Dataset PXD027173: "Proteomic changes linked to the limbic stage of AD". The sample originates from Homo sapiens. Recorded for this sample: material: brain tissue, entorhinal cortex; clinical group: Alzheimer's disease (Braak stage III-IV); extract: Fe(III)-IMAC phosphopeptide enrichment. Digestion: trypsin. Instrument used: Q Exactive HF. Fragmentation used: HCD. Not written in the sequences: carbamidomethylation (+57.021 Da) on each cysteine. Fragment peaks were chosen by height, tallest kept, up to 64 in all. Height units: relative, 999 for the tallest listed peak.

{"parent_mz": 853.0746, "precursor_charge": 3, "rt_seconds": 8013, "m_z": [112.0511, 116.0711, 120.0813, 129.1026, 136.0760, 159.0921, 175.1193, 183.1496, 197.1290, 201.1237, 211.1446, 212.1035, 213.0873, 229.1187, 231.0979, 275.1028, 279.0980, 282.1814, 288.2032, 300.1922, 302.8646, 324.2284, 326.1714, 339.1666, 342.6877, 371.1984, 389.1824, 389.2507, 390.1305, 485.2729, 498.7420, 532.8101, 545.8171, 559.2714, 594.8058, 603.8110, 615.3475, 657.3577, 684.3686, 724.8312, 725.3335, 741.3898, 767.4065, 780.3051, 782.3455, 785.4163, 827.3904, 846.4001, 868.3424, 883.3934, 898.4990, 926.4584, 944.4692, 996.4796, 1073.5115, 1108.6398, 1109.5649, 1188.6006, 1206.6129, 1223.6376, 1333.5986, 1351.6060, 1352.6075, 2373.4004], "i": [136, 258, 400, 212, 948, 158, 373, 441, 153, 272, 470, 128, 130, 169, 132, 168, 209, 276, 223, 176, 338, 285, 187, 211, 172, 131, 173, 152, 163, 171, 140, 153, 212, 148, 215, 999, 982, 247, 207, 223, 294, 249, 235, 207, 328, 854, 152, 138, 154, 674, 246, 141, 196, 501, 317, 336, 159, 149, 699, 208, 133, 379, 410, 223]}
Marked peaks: none made
Peptide call: not identified